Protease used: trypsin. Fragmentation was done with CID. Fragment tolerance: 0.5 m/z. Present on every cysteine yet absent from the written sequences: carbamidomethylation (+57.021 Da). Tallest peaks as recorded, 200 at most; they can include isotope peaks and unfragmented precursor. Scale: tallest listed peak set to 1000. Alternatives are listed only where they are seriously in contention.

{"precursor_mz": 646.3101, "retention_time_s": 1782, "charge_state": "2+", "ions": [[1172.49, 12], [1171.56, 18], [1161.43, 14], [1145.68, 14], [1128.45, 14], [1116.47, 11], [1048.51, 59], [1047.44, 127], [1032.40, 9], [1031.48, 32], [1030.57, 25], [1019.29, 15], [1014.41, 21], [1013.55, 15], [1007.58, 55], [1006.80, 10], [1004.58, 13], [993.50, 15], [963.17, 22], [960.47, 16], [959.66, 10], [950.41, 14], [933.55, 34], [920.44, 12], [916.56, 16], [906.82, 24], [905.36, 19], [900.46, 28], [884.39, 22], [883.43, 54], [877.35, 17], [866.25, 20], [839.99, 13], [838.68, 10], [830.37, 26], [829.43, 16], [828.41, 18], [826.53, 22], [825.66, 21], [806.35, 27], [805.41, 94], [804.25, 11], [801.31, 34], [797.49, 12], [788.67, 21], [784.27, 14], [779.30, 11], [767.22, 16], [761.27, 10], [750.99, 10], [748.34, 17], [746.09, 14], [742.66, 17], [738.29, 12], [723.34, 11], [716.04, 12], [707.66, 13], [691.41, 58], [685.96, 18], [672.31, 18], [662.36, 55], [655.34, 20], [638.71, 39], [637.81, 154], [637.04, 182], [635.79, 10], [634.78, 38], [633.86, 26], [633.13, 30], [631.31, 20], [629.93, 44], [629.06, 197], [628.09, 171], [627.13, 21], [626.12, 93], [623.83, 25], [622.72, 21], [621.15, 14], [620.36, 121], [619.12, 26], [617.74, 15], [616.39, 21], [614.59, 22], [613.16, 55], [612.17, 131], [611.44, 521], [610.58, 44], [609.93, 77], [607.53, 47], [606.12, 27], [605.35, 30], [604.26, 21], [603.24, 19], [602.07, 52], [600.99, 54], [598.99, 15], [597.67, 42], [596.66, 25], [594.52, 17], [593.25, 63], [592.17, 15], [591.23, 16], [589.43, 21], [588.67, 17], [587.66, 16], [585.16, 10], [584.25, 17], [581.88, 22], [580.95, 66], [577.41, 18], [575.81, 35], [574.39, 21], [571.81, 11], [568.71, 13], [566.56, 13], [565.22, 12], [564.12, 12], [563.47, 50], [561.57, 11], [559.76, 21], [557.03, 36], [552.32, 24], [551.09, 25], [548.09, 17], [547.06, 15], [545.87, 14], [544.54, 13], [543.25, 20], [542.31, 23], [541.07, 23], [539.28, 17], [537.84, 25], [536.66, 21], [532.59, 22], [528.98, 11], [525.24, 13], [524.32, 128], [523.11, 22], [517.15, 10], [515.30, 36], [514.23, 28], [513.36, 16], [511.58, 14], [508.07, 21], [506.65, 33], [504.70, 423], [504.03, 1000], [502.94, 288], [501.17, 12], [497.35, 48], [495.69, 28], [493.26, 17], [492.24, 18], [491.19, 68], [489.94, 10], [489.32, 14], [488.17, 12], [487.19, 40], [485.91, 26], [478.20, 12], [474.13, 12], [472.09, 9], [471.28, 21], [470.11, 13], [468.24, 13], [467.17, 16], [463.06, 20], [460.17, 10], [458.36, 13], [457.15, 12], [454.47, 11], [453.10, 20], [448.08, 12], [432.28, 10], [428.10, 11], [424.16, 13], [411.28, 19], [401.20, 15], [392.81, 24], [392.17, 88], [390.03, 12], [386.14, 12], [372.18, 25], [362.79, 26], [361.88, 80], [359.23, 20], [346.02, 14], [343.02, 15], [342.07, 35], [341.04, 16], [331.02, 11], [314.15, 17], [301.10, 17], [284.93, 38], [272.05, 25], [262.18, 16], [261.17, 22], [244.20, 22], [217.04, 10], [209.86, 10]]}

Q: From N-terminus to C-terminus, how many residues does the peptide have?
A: 11 residues in total.

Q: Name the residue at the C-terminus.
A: K, that is, lysine.

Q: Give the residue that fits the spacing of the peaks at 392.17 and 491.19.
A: Spacing 99.02 -> valine (V), residue mass 99.07.

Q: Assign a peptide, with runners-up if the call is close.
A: MLNQNAEVMNK (99%)

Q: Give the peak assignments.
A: 261.17: y2 | 392.17: y3 | 491.19: y4 | 620.36: y5 | 691.41: y6 | 805.41: y7 | 1047.44: y9 | 524.32: y9^2 | 487.19: b4 | 801.31: b7 | 900.46: b8 | 1031.48: b9 | 342.07: b3-17 | 655.34: b6-17 | 883.43: b8-17 | 1014.41: b9-17 | 637.04: parent-18^2 | 488.17: b4 isotope | 492.24: y4 isotope | 806.35: y7 isotope | 884.39: b8-17 isotope | 1032.40: b9 isotope | 1048.51: y9 isotope

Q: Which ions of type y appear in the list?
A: y2, y3, y4, y5, y6, y7 and y9.

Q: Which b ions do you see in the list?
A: b4, b7, b8 and b9.

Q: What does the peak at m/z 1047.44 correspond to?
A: The peak at m/z 1047.44 belongs to y9, i.e. the last 9 residues (NQNAEVMNK), charge 1+.